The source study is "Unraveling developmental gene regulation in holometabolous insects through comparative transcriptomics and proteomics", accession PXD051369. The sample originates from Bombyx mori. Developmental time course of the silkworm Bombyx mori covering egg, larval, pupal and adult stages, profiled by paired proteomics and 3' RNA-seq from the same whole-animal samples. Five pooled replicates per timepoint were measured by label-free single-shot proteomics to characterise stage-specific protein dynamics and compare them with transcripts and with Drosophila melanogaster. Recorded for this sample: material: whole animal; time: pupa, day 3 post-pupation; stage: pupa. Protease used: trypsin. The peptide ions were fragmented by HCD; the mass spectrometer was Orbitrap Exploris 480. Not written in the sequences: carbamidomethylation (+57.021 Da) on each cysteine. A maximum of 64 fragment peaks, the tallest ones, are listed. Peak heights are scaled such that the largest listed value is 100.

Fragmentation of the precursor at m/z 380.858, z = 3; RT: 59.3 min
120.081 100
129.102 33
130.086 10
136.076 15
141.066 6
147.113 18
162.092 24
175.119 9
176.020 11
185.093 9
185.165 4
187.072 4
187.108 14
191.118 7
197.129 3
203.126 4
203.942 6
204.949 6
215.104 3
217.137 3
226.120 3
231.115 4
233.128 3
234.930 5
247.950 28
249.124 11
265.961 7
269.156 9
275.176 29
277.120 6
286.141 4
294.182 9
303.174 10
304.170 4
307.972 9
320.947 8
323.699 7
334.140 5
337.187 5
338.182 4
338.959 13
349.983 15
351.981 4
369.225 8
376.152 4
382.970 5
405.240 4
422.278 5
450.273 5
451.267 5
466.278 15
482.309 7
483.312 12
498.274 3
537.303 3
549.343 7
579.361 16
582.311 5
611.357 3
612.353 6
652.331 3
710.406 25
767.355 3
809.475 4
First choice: [Delta:H(2)C(2)]-IYADDDKFK (75%)
Neutral mass: 1139.552 Da
Peak labels: 147.113 = y1; 294.182 = y2; 422.278 = y3; 537.303 = y4; 269.156 = y4++; 652.331 = y5; 767.355 = y6; 303.174 = b2; 129.102 = y1-H2O; 130.086 = y1-NH3; 203.126 = y3-NH3++; 275.176 = a2; 120.081 = Imm-F; 136.076 = Imm-Y